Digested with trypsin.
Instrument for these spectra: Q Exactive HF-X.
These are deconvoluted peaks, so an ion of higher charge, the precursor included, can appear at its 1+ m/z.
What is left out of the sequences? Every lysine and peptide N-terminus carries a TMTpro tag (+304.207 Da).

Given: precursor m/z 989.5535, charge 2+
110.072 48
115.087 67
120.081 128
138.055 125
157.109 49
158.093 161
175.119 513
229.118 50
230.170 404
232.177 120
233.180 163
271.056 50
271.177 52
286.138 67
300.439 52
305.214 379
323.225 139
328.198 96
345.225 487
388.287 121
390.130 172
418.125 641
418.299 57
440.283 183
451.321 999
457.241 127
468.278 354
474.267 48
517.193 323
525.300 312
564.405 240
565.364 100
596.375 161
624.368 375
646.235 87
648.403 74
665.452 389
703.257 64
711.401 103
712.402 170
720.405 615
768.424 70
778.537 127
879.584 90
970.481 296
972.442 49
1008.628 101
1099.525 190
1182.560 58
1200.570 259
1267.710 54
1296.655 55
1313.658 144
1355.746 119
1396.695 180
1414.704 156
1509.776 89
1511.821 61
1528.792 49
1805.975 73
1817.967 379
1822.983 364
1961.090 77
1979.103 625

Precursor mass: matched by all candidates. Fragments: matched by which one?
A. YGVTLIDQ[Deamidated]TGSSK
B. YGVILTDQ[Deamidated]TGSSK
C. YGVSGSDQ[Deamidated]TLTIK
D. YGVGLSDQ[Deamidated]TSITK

C fits best. The matched b and y ions number 4 for A, 4 for B, 17 for C and 6 for D.

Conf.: 0.99
Explained peaks:
y1 +K: 451.321
y2 +I: 564.405
y3 +T: 665.452
y4 +L: 778.537
y5 +T: 879.584
y6 +Q[Deamidated]: 1008.628
y9 +GSD: 1267.710
b1 +Y: 468.278
b2 +G: 525.300
b3 +V: 624.368
b4 +S: 711.401
b5 +G: 768.424
b7 +SD: 970.481
b8 +Q[Deamidated]: 1099.525
b9 +T: 1200.570
b10 +L: 1313.658
b11 +T: 1414.704
b9-H2O: 1182.560
b11-H2O: 1396.695
b12-H2O: 1509.776
a1: 440.283
a3: 596.375
intact tag: 305.214